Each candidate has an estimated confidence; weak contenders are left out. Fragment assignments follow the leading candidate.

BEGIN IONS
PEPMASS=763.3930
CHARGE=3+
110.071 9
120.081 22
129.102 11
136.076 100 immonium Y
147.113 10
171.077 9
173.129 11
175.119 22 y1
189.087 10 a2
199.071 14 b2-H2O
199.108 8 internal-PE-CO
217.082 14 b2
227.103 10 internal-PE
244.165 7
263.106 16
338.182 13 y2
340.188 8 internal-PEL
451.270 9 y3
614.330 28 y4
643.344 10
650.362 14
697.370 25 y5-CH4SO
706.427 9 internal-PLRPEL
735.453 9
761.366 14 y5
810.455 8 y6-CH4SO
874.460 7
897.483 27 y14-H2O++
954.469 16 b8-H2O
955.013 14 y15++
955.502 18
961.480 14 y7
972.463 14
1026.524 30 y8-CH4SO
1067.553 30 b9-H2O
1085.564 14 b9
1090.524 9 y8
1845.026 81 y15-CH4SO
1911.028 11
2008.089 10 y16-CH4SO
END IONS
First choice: ESYPLRPELIESIM(ox)YLYR (confidence 0.99)
Mods: oxidation on M14
Molecular formula: C105H162N24O31S
Precursor mass error: +0.6 ppm
Matched intensity: 75%
Bonds covered: 10 of 17
Precursor neutral mass: 2287.157 Da

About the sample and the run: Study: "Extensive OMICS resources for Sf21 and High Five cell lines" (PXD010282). The study covers Spodoptera frugiperda and Trichoplusia ni. Sample details: strain: Sf21; material: cells; extract: tryptic peptides, high pH reversed-phase prefractionated; method: MaxQuant Andromeda peak list, HCD FTMS. The protease here was trypsin. Charge deconvolution was applied to those fragments whose charge was readable.